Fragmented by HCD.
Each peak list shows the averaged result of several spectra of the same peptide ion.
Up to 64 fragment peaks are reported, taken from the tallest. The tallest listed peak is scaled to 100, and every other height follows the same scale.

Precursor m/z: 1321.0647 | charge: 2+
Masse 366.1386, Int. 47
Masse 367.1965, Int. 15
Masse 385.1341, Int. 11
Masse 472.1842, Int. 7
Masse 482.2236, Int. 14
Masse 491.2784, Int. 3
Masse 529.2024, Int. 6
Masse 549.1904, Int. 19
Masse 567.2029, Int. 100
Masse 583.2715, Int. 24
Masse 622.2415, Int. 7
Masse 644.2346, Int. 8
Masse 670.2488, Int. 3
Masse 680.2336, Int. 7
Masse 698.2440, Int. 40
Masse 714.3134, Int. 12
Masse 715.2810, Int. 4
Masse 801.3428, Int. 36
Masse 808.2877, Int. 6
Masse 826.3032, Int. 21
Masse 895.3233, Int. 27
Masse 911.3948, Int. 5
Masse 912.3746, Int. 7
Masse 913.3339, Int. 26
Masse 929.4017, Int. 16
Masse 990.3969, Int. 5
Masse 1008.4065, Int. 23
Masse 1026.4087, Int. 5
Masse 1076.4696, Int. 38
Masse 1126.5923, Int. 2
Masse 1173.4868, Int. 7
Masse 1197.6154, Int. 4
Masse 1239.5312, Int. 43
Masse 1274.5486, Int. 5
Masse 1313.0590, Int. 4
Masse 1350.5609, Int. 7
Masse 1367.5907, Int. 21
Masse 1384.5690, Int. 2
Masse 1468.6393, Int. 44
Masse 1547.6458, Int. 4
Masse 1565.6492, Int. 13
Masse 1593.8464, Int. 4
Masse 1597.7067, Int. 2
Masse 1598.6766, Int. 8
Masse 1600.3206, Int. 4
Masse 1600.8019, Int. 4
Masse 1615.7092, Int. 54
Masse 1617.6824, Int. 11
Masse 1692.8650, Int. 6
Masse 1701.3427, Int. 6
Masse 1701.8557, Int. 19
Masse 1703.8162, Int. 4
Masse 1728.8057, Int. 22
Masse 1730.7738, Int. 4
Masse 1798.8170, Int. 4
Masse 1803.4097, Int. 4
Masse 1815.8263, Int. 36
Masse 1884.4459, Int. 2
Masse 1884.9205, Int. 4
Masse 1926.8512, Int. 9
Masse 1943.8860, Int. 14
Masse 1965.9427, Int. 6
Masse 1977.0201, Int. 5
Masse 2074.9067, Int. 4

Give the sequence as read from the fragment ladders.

Precursor at m/z 1321.0647 and 2+, hence neutral mass 2640.115 Da.

Take water plus a proton (19.018) as the start and read the y series from the C-terminus:
y 367.1965: +348.1787 = a gap, not read here
y 482.2236: +115.0271 = D
y 583.2715: +101.0479 = T
y 714.3134: +131.0419 = M
y 801.3428: +87.0294 = S
y 929.4017: +128.0589 = Q
y 1076.4696: +147.0679 = F
y 1239.5312: +163.0616 = Y
y 1367.5907: +128.0595 = Q
y 1468.6393: +101.0486 = T
y 1615.7092: +147.0699 = F
y 1728.8057: +113.0965 = L/I
y 1815.8263: +87.0206 = S
y 1943.8860: +128.0597 = Q
y 2074.9067: +131.0207 = M
What is left from the last y ion to MH+: 566.22 = a gap, not read here

b ladder (N-terminus first), start = proton (1.007):
b 567.2029: +566.1956 = a gap, not read here
b 698.2440: +131.0411 = M
b 826.3032: +128.0592 = Q
b 913.3339: +87.0307 = S
b 1026.4087: +113.0748 = L/I
b 1173.4868: +147.0781 = F
b 1565.6492: +392.1624 = a gap, not read here

Result: {566.1956}MQSLFTQYFQSMTD{348.1787}, incomplete where a mass is shown. I and L are not distinguished.

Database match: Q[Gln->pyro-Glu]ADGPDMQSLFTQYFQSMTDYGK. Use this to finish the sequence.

566.1956: Q[Gln->pyro-Glu]ADGPD, 566.197 by calculation
348.1787: YGK, 348.180 by calculation
Its calculated mass is 2640.115 Da, and the precursor gives 2640.115.

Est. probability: 99%
Peak identities: 367.1965 -> y3 | 482.2236 -> y4 | 583.2715 -> y5 | 714.3134 -> y6 | 801.3428 -> y7 | 929.4017 -> y8 | 1076.4696 -> y9 | 1239.5312 -> y10 | 1367.5907 -> y11 | 1468.6393 -> y12 | 1615.7092 -> y13 | 1728.8057 -> y14 | 1815.8263 -> y15 | 1943.8860 -> y16 | 2074.9067 -> y17 | 567.2029 -> b6 | 698.2440 -> b7 | 826.3032 -> b8 | 913.3339 -> b9 | 1026.4087 -> b10 | 1173.4868 -> b11 | 1565.6492 -> b14 | 911.3948 -> y8-H2O | 912.3746 -> y8-NH3 | 1350.5609 -> y11-NH3 | 1597.7067 -> y13-H2O | 1598.6766 -> y13-NH3 | 1926.8512 -> y16-NH3 | 549.1904 -> b6-H2O | 680.2336 -> b7-H2O | 808.2877 -> b8-H2O | 895.3233 -> b9-H2O | 1008.4065 -> b10-H2O | 1384.5690 -> b13-H2O | 1547.6458 -> b14-H2O | 670.2488 -> a7 | 385.1341 -> internal-DGPD | 472.1842 -> internal-PDMQ